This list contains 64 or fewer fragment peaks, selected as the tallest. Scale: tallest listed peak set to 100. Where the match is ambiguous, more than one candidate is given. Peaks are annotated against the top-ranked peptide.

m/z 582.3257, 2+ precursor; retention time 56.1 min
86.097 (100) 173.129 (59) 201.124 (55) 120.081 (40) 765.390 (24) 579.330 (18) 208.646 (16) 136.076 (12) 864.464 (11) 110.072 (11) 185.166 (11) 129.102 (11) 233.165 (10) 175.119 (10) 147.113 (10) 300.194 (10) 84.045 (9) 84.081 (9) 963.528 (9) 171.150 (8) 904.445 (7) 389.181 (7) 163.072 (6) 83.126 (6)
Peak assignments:
- 175.119: y1
- 579.330: y5
- 765.390: y7
- 864.464: y8
- 963.528: y9
- 201.124: b2
- 300.194: b3
- 173.129: a2
- 86.097: immonium L/I
- 120.081: immonium F
Peptide: TVVVADFGLSR
ID confidence: 99%
Calculated mass: 1162.6346 Da
Intensity explained: 71%
Cleavages seen: 5 of 10
Source protein: LIM domain kinase 2 (LIMK2, P53671)
Species: Homo sapiens

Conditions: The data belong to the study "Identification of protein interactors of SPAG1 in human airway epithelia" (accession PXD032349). The sample under study is from Homo sapiens. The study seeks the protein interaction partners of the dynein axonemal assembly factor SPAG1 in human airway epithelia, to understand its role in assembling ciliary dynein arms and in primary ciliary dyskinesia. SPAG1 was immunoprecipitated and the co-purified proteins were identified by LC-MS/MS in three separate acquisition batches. The proteins had been digested by trypsin. These are HCD spectra acquired on Q Exactive HF.